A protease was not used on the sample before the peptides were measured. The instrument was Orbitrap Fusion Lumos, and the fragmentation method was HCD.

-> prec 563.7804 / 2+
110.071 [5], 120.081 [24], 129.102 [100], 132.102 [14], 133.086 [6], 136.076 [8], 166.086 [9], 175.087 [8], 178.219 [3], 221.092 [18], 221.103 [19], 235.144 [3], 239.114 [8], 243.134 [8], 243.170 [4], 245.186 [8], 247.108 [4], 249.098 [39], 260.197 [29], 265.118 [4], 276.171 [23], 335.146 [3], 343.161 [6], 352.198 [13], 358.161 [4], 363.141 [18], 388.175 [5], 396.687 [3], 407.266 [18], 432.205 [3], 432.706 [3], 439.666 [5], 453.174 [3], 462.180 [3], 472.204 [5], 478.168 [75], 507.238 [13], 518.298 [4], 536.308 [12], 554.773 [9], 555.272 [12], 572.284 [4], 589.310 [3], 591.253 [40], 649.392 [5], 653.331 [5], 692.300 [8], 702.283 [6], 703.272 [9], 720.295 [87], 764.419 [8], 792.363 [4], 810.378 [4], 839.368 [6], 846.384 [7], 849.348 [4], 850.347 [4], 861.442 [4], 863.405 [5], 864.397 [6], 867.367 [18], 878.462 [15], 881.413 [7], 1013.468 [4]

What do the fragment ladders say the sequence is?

Neutral mass 1125.546 Da (precursor m/z 563.7804, 2+).

y ions read from the C-terminal end; the starting point is water plus a proton (19.018):
y1 132.102: +113.084 = L/I
y2 260.197: +128.095 = K
y3 407.266: +147.069 = F
y4 536.308: +129.042 = E
y5 649.392: +113.084 = L/I
y6 764.419: +115.027 = D
y7 878.462: +114.043 = N
Delta (MH+ - last y): 248.09 = a gap (could be M(+15.99) + T, in either order)

Here is the b series, read from the N-terminus and starting from a proton (1.007):
b2 249.098: +248.091 = a gap (could be M(+15.99) + T, in either order)
b3 363.141: +114.043 = N
b4 478.168: +115.027 = D
b5 591.253: +113.085 = L/I
b6 720.295: +129.042 = E
b7 867.367: +147.072 = F
Step from the final b ion to the whole peptide (MH+ - H2O): 241.18 = a gap (could be K + L/I, in either order)

Together the steps give [248.091]NDLEFKL, with each open stretch written as its mass. I and L are not distinguished.

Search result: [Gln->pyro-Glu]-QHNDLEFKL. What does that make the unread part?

248.091 = [Gln->pyro-Glu]-QH (calculated 248.091)
The peptide's calculated mass is 1125.545 Da.

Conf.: confident, 99%
Annotated peaks:
132.102	y1
260.197	y2
407.266	y3
536.308	y4
649.392	y5
764.419	y6
878.462	y7
249.098	b2
363.141	b3
478.168	b4
591.253	b5
720.295	b6
867.367	b7
243.170	y2-17
518.298	y4-18
861.442	y7-17
702.283	b6-18
703.272	b6-17
849.348	b7-18
221.103	a2
335.146	a3
692.300	a6
839.368	a7
554.773	p-18^2
555.272	p-17^2
243.134	int LE
276.171	int FK
343.161	int NDL
358.161	int DLE
472.204	int NDLE
110.071	imm(H)
120.081	imm(F)